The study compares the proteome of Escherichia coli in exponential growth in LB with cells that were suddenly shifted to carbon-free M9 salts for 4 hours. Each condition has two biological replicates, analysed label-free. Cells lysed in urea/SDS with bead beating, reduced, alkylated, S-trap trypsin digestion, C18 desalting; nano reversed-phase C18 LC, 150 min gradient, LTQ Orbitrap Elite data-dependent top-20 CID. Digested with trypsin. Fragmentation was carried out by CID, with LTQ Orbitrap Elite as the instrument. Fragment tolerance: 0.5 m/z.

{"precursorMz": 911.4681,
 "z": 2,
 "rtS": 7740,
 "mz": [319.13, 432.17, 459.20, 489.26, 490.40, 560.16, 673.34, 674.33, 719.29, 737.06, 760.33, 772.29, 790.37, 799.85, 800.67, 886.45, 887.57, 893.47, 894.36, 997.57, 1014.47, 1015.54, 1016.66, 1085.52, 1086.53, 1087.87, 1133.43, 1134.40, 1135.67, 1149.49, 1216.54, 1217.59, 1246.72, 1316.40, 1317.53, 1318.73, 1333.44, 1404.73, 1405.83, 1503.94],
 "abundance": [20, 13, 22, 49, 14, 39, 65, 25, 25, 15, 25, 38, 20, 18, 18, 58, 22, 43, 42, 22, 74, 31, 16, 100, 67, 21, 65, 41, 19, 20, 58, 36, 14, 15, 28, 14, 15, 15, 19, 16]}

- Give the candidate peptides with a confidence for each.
  IGC(+57.02)SSTMAQNVLAGLTAK
Estimated probability: 0.99

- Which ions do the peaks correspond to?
  319.13 -> y3; 432.17 -> y4; 489.26 -> y5; 490.40 -> y5+i; 560.16 -> y6; 673.34 -> y7; 674.33 -> y7+i; 719.29 -> b7-H2O; 737.06 -> b7; 772.29 -> y8; 790.37 -> b8-H2O; 886.45 -> y9; 887.57 -> y9+i; 1014.47 -> y10; 1015.54 -> y10+i; 1085.52 -> y11; 1086.53 -> y11+i; 1149.49 -> b11; 1216.54 -> y12; 1217.59 -> y12+i; 1316.40 -> b13-NH3; 1317.53 -> y13; 1333.44 -> b13; 1404.73 -> y14